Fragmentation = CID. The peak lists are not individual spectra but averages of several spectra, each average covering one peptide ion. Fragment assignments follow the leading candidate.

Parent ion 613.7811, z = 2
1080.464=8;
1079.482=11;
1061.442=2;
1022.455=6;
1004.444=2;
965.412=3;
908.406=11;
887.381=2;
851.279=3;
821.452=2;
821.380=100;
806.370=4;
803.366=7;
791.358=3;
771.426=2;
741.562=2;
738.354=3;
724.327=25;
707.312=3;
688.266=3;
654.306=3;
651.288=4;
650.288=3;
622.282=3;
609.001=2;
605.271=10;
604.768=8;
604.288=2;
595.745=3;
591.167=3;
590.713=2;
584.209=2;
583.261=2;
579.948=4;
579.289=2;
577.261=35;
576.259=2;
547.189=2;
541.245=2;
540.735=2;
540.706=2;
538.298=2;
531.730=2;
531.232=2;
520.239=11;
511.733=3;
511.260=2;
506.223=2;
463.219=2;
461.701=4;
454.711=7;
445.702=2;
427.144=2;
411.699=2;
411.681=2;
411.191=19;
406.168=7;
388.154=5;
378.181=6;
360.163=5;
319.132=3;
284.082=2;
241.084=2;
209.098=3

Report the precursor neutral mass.
1225.548 Da [(m/z − 1.00728) × 2].

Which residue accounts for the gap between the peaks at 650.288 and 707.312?
Spacing 57.024 -> glycine (G), residue mass 57.021.

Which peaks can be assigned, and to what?
m/z 463.22: y5
m/z 520.24: y6
m/z 577.26: y7
m/z 724.33: y8
m/z 411.19: y9(2+)
m/z 908.41: y10
m/z 454.71: y10(2+)
m/z 1022.46: y12
m/z 511.73: y12(2+)
m/z 1079.48: y13
m/z 319.13: b4
m/z 406.17: b5
m/z 650.29: b7
m/z 707.31: b8
m/z 821.38: b10
m/z 965.41: b12
m/z 445.70: y10-H2O(2+)
m/z 1004.44: y12-H2O
m/z 1061.44: y13-H2O
m/z 531.23: y13-H2O(2+)
m/z 531.73: y13-NH3(2+)
m/z 388.15: b5-H2O
m/z 803.37: b10-H2O
m/z 604.77: prec-H2O(2+)
m/z 605.27: prec-NH3(2+)
m/z 411.70: y9(2+) 13C

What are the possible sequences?
FGGGSPFGGGGSSR
Confidence: high, 99%

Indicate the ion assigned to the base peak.
The annotation at m/z 821.380 is b10, which stands for the first 10 residues (FGGGSPFGGG), charge 1+.

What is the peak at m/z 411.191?
That peak, m/z 411.191, is y9(2+): the last 9 residues (PFGGGGSSR), charge 2+.

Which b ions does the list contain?
b4, b5, b7, b8, b10 and b12.